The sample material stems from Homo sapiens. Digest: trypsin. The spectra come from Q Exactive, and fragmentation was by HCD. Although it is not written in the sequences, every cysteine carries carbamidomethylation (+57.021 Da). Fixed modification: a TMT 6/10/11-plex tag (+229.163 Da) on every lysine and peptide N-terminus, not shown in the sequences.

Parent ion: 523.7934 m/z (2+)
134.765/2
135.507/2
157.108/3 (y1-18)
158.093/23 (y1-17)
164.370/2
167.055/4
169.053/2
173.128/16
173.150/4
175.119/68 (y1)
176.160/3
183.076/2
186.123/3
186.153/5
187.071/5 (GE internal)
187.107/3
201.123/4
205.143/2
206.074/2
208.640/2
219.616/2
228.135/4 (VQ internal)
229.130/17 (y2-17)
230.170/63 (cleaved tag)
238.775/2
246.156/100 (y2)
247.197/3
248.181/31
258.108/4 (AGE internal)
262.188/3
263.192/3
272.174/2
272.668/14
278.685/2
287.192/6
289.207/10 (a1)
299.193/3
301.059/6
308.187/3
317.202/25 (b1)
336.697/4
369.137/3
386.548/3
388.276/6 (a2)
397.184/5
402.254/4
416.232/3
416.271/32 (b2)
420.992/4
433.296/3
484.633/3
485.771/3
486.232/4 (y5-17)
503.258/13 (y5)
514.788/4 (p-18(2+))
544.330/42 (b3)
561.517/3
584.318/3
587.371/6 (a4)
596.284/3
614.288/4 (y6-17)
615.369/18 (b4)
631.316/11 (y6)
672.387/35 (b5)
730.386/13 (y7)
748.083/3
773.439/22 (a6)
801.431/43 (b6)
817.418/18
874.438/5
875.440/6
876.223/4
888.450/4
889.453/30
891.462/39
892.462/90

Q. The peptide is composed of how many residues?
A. Residue count: 8.

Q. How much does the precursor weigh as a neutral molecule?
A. Evaluating 2 × (m/z − 1.00728) gives 1045.572 Da.

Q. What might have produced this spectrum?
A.
1. SVQAGEAR [high]

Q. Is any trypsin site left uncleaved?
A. There are none.

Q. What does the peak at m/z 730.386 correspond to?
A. The annotation at m/z 730.386 is y7, which stands for the last 7 residues (VQAGEAR), charge 1+.

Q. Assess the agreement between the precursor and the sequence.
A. Referenced to the computed m/z of 523.7932, the error is +0.3 ppm.

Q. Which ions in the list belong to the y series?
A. y1, y2, y5, y6 and y7.